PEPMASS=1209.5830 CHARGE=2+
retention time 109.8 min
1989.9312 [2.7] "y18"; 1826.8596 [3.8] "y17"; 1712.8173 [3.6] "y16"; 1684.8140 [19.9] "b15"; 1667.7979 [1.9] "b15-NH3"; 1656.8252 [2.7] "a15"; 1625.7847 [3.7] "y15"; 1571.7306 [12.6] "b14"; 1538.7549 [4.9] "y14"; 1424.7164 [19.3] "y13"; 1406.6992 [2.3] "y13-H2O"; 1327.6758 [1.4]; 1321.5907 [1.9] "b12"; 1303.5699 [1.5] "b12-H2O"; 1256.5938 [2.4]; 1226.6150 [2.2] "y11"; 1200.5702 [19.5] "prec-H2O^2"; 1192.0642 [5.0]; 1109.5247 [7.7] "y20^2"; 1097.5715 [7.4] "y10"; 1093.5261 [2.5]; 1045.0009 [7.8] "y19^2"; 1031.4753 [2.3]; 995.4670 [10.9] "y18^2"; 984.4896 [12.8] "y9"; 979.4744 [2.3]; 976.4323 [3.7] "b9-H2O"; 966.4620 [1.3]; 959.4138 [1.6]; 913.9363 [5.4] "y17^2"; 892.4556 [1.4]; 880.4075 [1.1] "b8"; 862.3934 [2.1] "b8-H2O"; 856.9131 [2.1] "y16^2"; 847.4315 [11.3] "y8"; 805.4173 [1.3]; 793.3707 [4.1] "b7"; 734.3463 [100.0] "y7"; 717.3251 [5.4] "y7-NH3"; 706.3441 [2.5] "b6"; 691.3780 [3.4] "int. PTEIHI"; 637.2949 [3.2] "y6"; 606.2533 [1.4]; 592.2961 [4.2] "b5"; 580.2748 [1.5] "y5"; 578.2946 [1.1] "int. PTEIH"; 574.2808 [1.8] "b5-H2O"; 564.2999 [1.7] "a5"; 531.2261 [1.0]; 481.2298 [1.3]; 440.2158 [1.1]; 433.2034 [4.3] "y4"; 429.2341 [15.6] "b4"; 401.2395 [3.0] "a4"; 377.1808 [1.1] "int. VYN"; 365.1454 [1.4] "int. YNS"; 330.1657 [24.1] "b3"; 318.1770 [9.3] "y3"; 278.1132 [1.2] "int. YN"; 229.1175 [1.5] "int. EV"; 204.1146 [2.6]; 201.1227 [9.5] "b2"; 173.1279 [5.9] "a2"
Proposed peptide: SIEVYNSSNPTEIHIPGFDNGK [near certain]
Modified residues: none; Calculated monoisotopic mass: 2417.1499 Da; Error: +0.6 ppm; Bonds covered: 17 of 21; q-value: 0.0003; Source protein: Galectin (HPBE_LOCUS24839, A0A183GQ70); Taxon: Heligmosomoides polygyrus; Neutral mass: 2417.151 Da; Order not shown by the fragments: S1-I2, P10-T11, N20-K22

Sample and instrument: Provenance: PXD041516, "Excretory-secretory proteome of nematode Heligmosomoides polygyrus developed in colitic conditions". Biological source: Heligmosomoides polygyrus bakeri. Proteolysis was carried out with trypsin. Source instrument: LTQ Orbitrap Elite.